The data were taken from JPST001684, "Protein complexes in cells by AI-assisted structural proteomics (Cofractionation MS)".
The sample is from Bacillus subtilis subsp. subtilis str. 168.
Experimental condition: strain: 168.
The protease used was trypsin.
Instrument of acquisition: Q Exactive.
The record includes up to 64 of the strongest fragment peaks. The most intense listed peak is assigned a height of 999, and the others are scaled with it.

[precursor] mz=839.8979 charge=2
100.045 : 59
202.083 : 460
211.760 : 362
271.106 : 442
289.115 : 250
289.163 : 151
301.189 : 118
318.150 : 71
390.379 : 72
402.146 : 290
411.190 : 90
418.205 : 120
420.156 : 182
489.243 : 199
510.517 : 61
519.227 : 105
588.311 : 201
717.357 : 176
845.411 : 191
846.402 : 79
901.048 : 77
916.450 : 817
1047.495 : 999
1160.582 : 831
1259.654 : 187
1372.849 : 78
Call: NSSMVLMAQEVAENR
Posterior probability: 99%
Next best: nothing close
Precursor error: -0.1 ppm | Matched intensity: 85% | Bond coverage: 12 of 14 | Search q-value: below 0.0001 | Taxon: Bacillus subtilis
Peak annotations: 202.083: b2, 271.106: b3-H2O, 289.115: b3, 289.163: y2, 318.150: int. SMV, 402.146: b4-H2O, 418.205: y3, 420.156: b4, 489.243: y4, 519.227: b5, 588.311: y5, 717.357: y6, 845.411: y7, 916.450: y8, 1047.495: y9, 1160.582: y10, 1259.654: y11